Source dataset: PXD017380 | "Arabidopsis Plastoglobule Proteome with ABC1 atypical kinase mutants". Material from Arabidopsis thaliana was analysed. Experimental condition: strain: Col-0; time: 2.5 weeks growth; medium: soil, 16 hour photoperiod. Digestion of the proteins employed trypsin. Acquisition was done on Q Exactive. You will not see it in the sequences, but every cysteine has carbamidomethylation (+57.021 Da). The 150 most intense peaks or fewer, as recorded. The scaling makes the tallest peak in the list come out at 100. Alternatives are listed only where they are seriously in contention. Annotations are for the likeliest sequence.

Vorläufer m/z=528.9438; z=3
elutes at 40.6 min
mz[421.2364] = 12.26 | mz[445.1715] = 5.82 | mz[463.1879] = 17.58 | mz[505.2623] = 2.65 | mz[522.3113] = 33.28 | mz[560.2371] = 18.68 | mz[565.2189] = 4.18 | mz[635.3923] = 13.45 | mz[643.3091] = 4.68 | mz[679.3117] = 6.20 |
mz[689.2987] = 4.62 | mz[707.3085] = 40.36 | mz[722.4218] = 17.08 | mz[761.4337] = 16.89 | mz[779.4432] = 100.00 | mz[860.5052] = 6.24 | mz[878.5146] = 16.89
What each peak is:
445.17 b4-H2O
463.19 b4
522.31 y4
560.24 b5
635.39 y5
643.31 b6-CH4SO
679.31 a6
689.30 b6-H2O
707.31 b6
722.42 y6
761.43 y7-H2O
779.44 y7
860.51 y8-H2O
878.51 y8
Top hit: IM(ox)SDPFVGSLTFVR 0.99
Elemental formula: C72H113N17O21S; Theoretical neutral mass: 1583.8018 Da; Matched intensity: 94%; Bond coverage: 7 of 13; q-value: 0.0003; Neutral mass: 1583.810 Da